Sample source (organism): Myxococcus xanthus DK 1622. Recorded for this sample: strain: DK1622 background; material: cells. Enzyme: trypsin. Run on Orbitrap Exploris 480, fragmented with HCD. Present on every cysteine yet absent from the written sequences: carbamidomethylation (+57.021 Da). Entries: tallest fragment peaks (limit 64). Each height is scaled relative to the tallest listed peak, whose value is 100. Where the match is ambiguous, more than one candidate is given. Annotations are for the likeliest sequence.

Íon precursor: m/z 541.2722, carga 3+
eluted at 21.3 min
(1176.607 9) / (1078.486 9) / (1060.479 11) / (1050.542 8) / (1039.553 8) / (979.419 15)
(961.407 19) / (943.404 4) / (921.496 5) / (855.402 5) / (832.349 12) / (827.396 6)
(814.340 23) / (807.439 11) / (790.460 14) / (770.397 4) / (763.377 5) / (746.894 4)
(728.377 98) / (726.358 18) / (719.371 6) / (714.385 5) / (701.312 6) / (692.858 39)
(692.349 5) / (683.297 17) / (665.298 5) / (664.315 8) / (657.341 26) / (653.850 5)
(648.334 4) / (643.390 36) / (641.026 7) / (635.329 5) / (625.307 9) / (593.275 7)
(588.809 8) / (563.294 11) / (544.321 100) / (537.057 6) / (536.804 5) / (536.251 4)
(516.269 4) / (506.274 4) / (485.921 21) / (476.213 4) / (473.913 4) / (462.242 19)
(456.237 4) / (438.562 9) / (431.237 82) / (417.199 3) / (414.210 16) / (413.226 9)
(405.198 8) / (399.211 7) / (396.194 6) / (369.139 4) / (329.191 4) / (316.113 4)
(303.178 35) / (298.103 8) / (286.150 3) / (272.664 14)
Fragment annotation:
- 303.178: y3 +AGR
- 431.237: y4 +Q
- 544.321: y5 +I
- 272.664: y5++
- 643.390: y6 +V
- 790.460: y7 +F
- 921.496: y8 +M
- 1050.542: y9 +E
- 653.850: y12++ +AGK
- 316.113: b3 +EGE
- 701.312: b7
- 832.349: b8 +M
- 979.419: b9 +F
- 1078.486: b10 +V
- 286.150: y3-NH3
- 413.226: y4-H2O
- 414.210: y4-NH3
- 298.103: b3-H2O
- 369.139: b4-H2O
- 683.297: b7-H2O
- 814.340: b8-H2O
- 961.407: b9-H2O
- 1060.479: b10-H2O
- 536.251: internal KEMF
Best candidate: EGEAGKEMFVIQAGR 0.99
Modified residues: none
Calculated monoisotopic mass: 1620.7930 Da
Precursor mass error: +1.1 ppm
Backbone bonds with an ion: 8 of 14
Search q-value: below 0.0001
Species: Myxococcus xanthus
Order not shown by the fragments: E1-E3, A4-K6, A13-R15